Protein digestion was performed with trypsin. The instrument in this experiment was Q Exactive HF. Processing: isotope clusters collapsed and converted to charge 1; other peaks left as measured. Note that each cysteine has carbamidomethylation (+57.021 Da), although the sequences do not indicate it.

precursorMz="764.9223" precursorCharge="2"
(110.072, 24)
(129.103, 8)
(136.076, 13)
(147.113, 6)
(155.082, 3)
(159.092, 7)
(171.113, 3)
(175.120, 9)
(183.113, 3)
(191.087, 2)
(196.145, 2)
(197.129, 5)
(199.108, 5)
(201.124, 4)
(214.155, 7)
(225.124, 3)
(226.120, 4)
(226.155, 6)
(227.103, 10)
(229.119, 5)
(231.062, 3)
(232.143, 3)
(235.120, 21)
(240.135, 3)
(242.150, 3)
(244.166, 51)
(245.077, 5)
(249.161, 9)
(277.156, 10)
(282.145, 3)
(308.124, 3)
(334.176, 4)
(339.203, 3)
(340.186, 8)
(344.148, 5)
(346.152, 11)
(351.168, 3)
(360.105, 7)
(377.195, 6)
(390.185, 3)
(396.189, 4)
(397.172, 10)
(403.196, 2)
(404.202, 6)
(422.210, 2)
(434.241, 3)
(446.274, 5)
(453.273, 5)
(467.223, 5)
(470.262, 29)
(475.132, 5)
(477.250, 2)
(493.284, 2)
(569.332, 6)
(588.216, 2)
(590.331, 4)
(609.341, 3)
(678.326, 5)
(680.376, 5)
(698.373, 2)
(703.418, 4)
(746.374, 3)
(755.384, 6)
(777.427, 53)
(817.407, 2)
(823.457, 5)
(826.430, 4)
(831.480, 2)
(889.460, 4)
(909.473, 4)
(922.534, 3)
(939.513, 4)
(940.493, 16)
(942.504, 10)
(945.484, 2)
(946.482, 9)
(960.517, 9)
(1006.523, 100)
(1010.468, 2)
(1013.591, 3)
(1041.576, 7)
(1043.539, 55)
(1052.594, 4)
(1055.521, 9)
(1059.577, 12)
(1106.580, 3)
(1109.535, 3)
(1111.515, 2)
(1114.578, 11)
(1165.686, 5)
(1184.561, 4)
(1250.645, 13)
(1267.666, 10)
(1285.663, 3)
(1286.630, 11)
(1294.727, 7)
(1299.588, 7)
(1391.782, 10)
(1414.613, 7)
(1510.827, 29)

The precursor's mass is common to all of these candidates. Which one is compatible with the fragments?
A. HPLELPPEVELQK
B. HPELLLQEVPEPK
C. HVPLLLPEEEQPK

Choice B (HPELLLQEVPEPK).

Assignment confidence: very strong
What each peak is:
Imm-H: 110.072
y1-H2O: 129.103
y1: 147.113
y2-H2O: 226.155
b2: 235.120
y2: 244.166
int PEL: 340.186
b3-H2O: 346.152
int PELL: 453.273
y4: 470.262
b4: 477.250
y5: 569.332
b5: 590.331
y6: 698.373
b6: 703.418
y7: 826.430
b7: 831.480
y8: 939.513
b8-H2O: 942.504
b8: 960.517
b9-H2O: 1041.576
y9: 1052.594
b9: 1059.577
y10: 1165.686
b11-H2O: 1267.666
y11: 1294.727
y12: 1391.782